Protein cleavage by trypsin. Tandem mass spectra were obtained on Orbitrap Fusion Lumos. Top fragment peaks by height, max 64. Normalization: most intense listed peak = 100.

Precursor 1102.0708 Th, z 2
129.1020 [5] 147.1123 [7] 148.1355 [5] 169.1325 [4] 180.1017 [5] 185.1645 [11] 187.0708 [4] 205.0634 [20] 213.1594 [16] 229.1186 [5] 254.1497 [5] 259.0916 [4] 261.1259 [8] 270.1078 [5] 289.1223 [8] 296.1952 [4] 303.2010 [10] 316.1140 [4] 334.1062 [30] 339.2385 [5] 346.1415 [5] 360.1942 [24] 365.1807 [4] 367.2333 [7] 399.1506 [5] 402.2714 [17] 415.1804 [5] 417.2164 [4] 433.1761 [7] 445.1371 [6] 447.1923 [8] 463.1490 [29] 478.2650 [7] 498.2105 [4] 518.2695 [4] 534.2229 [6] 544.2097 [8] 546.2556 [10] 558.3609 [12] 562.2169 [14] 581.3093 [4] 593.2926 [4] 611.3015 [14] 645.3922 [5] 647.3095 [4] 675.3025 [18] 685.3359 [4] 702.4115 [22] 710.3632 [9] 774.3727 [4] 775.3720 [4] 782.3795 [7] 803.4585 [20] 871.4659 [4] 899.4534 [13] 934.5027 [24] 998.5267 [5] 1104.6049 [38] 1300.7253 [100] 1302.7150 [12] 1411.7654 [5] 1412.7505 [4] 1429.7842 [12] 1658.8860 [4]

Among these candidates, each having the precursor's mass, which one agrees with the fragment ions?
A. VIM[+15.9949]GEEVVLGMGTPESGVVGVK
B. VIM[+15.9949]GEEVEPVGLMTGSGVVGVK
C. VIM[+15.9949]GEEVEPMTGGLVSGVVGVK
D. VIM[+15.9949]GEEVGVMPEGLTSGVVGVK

Best fit: B
Matched ions (b and y): 12 for A, 17 for B, 13 for C and 12 for D.

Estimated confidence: secure
Fragment matches: 129.1020: y1-H2O, 147.1123: y1, 185.1645: a2, 187.0708: int(GE), 205.0634: int(M[+15.9949]G), 213.1594: b2, 229.1186: int(EV), 254.1497: int(PVG), 259.0916: int(EE), 261.1259: int(IM[+15.9949]), 296.1952: b3-CH4SO, 303.2010: y3, 316.1140: int(GEE), 334.1062: int(M[+15.9949]GE), 360.1942: b3, 367.2333: int(PVGL), 402.2714: y4, 415.1804: int(GEEV), 417.2164: b4, 447.1923: int(IM[+15.9949]GE), 463.1490: int(M[+15.9949]GEE), 546.2556: b5, 558.3609: y6, 611.3015: b6-CH4SO, 645.3922: y7, 647.3095: a6, 675.3025: b6, 702.4115: y8, 774.3727: b7, 803.4585: y9, 934.5027: y10, 1104.6049: y12, 1300.7253: y14, 1411.7654: y15-H2O, 1412.7505: y15-NH3, 1429.7842: y15